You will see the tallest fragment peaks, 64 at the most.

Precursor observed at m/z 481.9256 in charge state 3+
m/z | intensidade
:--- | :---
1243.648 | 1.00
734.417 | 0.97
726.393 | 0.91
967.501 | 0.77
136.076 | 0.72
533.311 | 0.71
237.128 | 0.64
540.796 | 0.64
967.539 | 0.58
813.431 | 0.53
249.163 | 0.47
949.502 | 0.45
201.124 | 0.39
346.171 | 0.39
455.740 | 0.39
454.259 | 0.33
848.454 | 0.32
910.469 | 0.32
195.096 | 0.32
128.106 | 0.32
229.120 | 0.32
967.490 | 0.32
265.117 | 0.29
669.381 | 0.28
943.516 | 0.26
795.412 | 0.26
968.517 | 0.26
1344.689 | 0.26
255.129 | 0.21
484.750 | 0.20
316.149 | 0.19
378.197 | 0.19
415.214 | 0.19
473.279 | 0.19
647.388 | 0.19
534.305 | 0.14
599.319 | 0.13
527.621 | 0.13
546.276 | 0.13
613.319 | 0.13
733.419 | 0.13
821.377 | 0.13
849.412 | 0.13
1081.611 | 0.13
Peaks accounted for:
- 136.08: imm(Y)
- 201.12: b2
- 265.12: int. TY
- 346.17: b3-H2O
- 455.74: y9++
- 540.80: y11++
- 613.32: y12-H2O++
- 669.38: y6
- 726.39: y7
- 795.41: y8-H2O
- 813.43: y8
- 910.47: y9
- 949.50: y10-H2O
- 967.49: y10
- 1243.65: y12
- 1344.69: y13
Peptide: VTYLGPSGSQIGHK, 99%
Calculated monoisotopic mass: 1442.7518 Da
Error: +2.2 ppm
Intensity explained: 46%
Bonds covered: 8 of 13
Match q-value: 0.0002
Protein's organism: Escherichia coli
Observed mass: 1442.755 Da
Residues the ladder does not order: S9-K14

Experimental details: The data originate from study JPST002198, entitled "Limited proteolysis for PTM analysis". Proteins were digested with trypsin. MS used: TripleTOF 5600.